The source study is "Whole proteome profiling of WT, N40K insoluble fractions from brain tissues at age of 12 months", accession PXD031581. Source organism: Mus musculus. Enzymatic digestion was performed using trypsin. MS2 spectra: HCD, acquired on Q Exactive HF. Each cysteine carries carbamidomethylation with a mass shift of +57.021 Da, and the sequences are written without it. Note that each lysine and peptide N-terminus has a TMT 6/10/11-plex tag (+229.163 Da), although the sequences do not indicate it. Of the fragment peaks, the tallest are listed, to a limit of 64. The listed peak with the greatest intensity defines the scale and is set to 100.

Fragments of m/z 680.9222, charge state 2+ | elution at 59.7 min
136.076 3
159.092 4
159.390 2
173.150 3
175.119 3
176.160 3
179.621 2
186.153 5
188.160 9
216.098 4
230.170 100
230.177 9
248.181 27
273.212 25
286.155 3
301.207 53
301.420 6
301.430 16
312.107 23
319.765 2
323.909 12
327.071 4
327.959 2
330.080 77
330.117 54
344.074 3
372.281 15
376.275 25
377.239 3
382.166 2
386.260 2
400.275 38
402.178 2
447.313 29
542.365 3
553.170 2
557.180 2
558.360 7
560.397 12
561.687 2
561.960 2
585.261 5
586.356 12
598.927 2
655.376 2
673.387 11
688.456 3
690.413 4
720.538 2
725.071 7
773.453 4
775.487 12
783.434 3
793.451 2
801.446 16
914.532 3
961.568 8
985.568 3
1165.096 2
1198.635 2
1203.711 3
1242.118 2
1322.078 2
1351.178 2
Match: AVWSQLAK
How sure: very strong, 99%
Mass error: +1.3 ppm; Explained intensity: 54%; Backbone bonds with an ion: 7 of 7; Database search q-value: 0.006; Peptide ends: one end was not made by the enzyme
Fragment matches: imm W at 159.09; intact tag at 230.17; a1 at 273.21; b1 at 301.21; a2 at 372.28; y1 at 376.28; b2 at 400.28; int WSQ at 402.18; y2 at 447.31; a3 at 558.36; y3 at 560.40; b3 at 586.36; b4-H2O at 655.38; b4 at 673.39; y4 at 688.46; a5 at 773.45; y5 at 775.49; b5-H2O at 783.43; b5 at 801.45; b6 at 914.53; y6 at 961.57; b7 at 985.57